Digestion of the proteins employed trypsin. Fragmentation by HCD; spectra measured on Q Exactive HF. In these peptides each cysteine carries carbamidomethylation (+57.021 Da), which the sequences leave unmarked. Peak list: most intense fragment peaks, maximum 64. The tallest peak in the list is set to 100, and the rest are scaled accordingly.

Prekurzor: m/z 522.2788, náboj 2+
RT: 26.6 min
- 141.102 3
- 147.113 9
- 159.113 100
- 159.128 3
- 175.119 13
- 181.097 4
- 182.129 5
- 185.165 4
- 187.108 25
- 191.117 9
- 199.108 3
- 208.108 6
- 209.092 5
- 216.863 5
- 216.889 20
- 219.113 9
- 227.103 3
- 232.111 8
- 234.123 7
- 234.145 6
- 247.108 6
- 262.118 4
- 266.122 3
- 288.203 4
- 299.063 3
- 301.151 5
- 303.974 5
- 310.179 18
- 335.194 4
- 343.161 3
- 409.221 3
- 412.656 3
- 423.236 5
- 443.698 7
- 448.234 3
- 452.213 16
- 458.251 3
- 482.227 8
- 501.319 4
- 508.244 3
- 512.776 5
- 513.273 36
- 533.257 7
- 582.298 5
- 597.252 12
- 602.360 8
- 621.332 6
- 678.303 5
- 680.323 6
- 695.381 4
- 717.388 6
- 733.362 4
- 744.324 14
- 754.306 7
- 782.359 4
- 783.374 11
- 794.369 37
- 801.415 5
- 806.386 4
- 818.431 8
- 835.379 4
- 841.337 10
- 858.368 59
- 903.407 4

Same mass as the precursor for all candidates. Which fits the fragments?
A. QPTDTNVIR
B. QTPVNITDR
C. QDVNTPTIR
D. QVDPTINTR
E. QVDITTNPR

Answer A: QPTDTNVIR. Per candidate, the matched b and y ions number 7 for A, 3 for B, 4 for C, 3 for D and 3 for E.

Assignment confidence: very high, 99%
Ions assigned:
- 513.273: precursor-H2O++
- 175.119: y1
- 602.360: y5
- 818.431: y7
- 717.388: y6
- 208.108: b2-H2O
- 209.092: b2-NH3
- 801.415: y7-NH3
- 501.319: y4
- 288.203: y2
- 458.251: y8++